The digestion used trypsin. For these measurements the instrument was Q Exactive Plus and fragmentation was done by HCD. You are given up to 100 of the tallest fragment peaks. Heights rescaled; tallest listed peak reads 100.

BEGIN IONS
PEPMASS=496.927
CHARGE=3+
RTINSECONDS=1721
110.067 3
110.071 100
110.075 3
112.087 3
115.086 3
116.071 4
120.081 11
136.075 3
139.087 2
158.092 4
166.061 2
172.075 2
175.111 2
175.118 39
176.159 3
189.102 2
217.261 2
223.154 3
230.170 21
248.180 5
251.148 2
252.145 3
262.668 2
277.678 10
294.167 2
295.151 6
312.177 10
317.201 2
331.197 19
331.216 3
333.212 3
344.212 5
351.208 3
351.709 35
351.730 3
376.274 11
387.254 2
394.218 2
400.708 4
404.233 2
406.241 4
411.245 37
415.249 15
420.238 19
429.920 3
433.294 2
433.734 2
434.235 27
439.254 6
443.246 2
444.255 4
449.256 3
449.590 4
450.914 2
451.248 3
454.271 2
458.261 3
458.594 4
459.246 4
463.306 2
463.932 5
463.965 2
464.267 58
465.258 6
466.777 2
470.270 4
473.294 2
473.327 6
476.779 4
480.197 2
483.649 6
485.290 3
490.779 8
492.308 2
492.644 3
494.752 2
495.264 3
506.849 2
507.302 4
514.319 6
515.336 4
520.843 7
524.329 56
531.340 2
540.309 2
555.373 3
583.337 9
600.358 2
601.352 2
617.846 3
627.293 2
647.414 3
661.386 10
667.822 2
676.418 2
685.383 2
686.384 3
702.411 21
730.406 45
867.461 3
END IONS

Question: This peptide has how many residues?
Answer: A total of 10 residues.

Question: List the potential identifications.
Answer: [+229.1629]-NAVS[+79.9663]FHLVHR, probability 0.99

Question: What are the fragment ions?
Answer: 110.071: immonium H; 112.087: immonium R-NH3; 120.081: immonium F; 158.092: y1-NH3; 175.118: y1; 223.154: int(HL-CO); 230.170: cleaved tag; 251.148: int(HL); 262.668: y4²⁺; 294.167: y2-H2O; 295.151: y2-NH3; 312.177: y2; 331.197: y5²⁺; 344.212: b1; 387.254: a2; 394.218: y3-NH3; 411.245: y3; 415.249: b2; 434.235: b6-H3PO4²⁺; 464.267: precursor-H3PO4³⁺; 490.779: b7-H3PO4²⁺; 507.302: y4-NH3; 514.319: b3; 524.329: y4; 540.309: b8-H3PO4²⁺; 583.337: b4-H3PO4; 661.386: y5; 730.406: b5-H3PO4; 867.461: b6-H3PO4

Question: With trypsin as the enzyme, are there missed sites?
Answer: No site was missed.

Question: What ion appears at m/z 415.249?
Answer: The ion at m/z 415.249 is b2, corresponding to the first 2 residues (NA), charge 1+.

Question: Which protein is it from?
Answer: Protein LTV1 homolog (ltv1, Q5U3J8), residues 14 to 23.